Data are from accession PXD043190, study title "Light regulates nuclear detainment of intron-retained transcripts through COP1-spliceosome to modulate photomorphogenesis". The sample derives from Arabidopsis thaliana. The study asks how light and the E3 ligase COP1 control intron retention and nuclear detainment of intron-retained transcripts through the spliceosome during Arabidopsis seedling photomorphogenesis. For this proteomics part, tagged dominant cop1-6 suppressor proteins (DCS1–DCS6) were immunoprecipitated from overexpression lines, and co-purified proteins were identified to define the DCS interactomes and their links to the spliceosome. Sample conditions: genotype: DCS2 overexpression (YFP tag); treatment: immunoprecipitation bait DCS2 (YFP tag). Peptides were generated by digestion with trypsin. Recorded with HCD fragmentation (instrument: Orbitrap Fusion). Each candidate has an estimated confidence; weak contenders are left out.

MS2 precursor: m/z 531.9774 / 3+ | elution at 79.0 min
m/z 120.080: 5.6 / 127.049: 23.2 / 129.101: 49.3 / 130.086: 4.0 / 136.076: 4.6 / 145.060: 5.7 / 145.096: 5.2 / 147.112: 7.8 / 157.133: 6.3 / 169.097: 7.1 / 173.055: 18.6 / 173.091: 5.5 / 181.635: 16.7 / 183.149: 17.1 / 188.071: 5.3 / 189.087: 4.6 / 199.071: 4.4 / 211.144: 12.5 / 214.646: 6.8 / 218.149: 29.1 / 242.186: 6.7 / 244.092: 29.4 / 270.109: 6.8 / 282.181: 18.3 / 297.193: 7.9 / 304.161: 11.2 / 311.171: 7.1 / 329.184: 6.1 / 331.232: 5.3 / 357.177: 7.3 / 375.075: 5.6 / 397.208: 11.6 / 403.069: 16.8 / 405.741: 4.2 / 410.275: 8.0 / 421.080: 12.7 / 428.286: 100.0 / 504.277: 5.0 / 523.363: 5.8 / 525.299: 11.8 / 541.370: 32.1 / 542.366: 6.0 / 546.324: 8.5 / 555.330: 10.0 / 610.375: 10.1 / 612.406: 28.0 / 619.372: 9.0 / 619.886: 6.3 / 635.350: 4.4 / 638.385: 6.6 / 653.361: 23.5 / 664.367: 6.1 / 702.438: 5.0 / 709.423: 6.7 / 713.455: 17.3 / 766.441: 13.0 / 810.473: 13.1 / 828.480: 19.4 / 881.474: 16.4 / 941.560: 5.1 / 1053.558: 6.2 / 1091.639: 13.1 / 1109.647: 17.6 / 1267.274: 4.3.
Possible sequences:
1. GDALKPALDTALPIAK (high, 99%)
Calculated mass: 1592.9138 Da; Error: -2.1 ppm; Matched intensity: 76%; Neutral mass: 1592.910 Da; Peptide ends: one end was not made by the enzyme
Annotated peaks: 147.112 (y1), 218.149 (y2), 331.232 (y3), 428.286 (y4), 214.646 (y4++), 541.370 (y5), 612.406 (y6), 713.455 (y7), 828.480 (y8), 941.560 (y9), 1109.647 (y11), 555.330 (y11++), 619.372 (y12++), 173.055 (b2), 244.092 (b3), 357.177 (b4), 653.361 (b7), 766.441 (b8), 881.474 (b9), 1053.558 (b11), 129.101 (y1-H2O), 130.086 (y1-NH3), 410.275 (y4-H2O), 810.473 (y8-H2O), 405.741 (y8-H2O++), 1091.639 (y11-H2O), 546.324 (y11-H2O++), 610.375 (y12-H2O++), 702.438 (y14-H2O++), 635.350 (b7-H2O), 145.060 (a2), 145.096 (int(TA-CO)), 169.097 (int(PA)), 173.091 (int(TA)), 183.149 (int(LP-CO)), 211.144 (int(LP)), 242.186 (int(LK)), 282.181 (int(PAL)), 297.193 (int(KPA)), 397.208 (int(PALD))